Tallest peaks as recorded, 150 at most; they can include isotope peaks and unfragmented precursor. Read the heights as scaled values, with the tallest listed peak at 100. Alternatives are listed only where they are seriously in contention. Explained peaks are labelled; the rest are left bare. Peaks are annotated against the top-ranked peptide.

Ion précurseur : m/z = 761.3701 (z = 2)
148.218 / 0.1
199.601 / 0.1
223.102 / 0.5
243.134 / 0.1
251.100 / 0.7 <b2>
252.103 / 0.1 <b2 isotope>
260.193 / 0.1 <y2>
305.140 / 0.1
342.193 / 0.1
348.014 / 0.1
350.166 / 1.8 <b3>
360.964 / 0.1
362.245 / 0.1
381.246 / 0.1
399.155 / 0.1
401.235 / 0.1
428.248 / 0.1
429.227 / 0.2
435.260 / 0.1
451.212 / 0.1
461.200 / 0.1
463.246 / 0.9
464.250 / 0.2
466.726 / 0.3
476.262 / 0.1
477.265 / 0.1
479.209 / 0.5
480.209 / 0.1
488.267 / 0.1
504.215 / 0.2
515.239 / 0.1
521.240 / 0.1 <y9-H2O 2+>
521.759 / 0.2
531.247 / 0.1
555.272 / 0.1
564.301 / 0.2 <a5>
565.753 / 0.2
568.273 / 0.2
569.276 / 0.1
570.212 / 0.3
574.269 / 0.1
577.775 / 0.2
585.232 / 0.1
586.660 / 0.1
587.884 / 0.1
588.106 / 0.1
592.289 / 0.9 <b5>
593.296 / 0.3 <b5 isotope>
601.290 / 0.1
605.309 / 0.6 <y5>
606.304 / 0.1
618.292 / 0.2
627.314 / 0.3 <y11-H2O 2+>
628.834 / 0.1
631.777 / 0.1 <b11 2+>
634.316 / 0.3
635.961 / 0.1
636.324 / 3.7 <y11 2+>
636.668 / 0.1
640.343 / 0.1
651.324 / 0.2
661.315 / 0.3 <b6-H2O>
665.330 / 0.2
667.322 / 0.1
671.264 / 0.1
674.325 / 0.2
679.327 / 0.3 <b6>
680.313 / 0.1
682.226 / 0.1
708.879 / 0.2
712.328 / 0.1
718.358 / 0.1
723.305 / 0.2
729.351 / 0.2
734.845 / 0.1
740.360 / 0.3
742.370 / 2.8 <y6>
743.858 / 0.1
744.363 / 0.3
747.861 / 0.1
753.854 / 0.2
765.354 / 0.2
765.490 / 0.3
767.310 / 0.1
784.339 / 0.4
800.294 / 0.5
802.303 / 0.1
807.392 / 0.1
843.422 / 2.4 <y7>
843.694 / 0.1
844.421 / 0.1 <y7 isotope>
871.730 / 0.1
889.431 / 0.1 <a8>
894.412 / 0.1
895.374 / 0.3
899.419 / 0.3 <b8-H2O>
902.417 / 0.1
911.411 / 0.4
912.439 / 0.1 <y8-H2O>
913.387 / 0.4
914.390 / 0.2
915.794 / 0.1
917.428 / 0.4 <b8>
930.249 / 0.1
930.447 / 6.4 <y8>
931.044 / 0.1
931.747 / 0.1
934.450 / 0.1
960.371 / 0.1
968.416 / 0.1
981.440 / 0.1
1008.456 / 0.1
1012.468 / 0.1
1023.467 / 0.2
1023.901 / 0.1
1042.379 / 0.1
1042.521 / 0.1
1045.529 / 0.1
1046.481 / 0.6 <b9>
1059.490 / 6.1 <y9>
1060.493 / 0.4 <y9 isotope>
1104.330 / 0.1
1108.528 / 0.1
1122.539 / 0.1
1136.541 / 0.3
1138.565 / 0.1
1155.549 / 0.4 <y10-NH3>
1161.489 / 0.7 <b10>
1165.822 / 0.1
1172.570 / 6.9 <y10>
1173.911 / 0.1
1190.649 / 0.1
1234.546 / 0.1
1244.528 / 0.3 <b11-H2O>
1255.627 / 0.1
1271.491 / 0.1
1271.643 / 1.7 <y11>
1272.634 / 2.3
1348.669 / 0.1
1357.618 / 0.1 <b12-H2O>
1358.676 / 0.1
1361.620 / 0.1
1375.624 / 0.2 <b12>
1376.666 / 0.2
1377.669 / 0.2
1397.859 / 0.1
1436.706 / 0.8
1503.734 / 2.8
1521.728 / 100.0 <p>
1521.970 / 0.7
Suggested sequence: SYVLESTHEDTIK, confident, 99%
Calculated monoisotopic mass: 1520.7359 Da | Matched intensity: 85% | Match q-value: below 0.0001 | Protein: F-actin-capping protein subunit alpha (PDIGIT_LOCUS5241, A0A9W4U9P4) | Position in protein: 99-111 | Protein's organism: Periconia digitata | Measured neutral mass: 1520.726 Da | Order not shown by the fragments: S1-Y2

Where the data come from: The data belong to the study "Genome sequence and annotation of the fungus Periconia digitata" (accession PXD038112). The sample derives from Periconia digitata. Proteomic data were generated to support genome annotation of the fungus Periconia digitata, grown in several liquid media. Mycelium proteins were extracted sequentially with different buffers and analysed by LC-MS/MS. Sample details: strain: Y3 (CNCM I-4278); material: mycelium. Proteolytic enzyme: trypsin. Instrument for these spectra: timsTOF Pro.